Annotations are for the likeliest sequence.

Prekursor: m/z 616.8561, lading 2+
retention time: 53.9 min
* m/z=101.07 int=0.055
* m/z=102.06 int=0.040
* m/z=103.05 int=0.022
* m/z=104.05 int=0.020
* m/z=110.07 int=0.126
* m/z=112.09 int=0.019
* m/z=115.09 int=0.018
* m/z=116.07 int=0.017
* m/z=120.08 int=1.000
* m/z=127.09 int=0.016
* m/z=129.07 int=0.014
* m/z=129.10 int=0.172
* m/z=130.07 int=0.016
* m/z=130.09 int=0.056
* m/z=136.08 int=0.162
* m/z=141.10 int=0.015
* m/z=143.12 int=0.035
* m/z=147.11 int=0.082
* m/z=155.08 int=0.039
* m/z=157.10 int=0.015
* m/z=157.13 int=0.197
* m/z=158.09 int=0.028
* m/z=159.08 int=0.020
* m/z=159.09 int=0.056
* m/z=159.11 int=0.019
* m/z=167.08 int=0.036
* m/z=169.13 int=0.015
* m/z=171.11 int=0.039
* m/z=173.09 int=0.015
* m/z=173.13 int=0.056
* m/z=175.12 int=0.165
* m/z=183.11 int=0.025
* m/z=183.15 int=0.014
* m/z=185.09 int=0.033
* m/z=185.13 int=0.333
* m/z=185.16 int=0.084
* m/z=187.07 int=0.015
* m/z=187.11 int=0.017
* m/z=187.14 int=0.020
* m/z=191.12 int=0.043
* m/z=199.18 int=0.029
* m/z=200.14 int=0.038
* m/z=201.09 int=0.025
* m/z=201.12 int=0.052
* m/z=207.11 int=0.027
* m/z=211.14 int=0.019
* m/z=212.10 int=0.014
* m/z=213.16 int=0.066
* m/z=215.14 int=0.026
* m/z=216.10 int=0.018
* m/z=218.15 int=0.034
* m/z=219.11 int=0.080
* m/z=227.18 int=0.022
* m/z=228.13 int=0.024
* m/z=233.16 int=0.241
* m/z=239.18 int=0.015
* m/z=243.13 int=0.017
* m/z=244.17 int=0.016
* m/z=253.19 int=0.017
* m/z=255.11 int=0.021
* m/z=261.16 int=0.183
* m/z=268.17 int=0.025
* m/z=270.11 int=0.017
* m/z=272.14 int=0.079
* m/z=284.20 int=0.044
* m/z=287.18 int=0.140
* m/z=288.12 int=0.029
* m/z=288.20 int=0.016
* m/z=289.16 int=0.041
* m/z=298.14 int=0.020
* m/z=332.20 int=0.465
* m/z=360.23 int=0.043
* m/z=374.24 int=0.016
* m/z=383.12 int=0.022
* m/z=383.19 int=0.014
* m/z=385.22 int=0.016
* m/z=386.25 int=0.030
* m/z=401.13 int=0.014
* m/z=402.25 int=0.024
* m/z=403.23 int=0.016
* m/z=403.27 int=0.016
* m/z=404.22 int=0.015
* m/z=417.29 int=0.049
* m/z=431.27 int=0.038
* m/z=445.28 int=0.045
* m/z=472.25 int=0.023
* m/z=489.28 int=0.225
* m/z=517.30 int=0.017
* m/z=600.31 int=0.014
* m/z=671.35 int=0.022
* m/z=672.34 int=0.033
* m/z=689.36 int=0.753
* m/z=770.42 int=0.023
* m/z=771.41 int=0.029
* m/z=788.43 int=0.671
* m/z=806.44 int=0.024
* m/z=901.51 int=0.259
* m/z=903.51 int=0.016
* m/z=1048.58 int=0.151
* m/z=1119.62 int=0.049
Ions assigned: imm(E) 102.06; imm(R-NH3) 112.09; imm(F) 120.08; VA-CO internal 143.12; a2 157.13; y1-NH3 158.09; VA internal 171.11; AE-CO internal 173.09; SI-CO internal 173.13; y1 175.12; SI-H2O internal 183.11; b2 185.13; LV-CO internal 185.16; AF-CO internal 191.12; IN-CO internal 200.14; AE internal 201.09; SI internal 201.12; LV internal 213.16; AF internal 219.11; IN internal 228.13; FL-CO internal 233.16; FL internal 261.16; AES-H2O internal 270.11; y2-NH3 272.14; LVA internal 284.20; AES internal 288.12; y2 289.16; b3 332.20; FLV internal 360.23; y3-NH3 385.22; y3 402.25; a4 417.29; AFLV internal 431.27; b4 445.28; y4-NH3 472.25; y4 489.28; y5-H2O 600.31; y6-H2O 671.35; y6-NH3 672.34; y6 689.36; y7-H2O 770.42; y7-NH3 771.41; y7 788.43; y8 901.51; y9 1048.58; y10 1119.62
First choice: LAFLVAESINR
Certainty: firm
Mods: none
Chemical formula: C56H93N15O16
Monoisotopic mass: 1231.6925 Da
Mass error: +4.2 ppm
Explained intensity: 77%
Bond coverage: 9 of 10
Organism: Drosophila melanogaster
Neutral mass: 1231.698 Da

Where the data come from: The sample comes from Drosophila melanogaster. The study asks how piRNA precursors from dual-strand clusters in Drosophila ovaries are exported from the nucleus, and identifies Bootlegger and Nxf3 as required factors. Nxf3 was immunoprecipitated from wild-type ovaries and its co-purifying proteins were identified by mass spectrometry. Conditions of this sample: strain: w1118; material: ovary; genotype: wild type (control); time: 3-5 days old; treatment: Nxf3 immunoprecipitation; extract: anti-Nxf3 immunoprecipitate, on-bead trypsin digest. Protein digestion was performed with trypsin. The peptide ions were fragmented by HCD; the mass spectrometer was Q Exactive HF.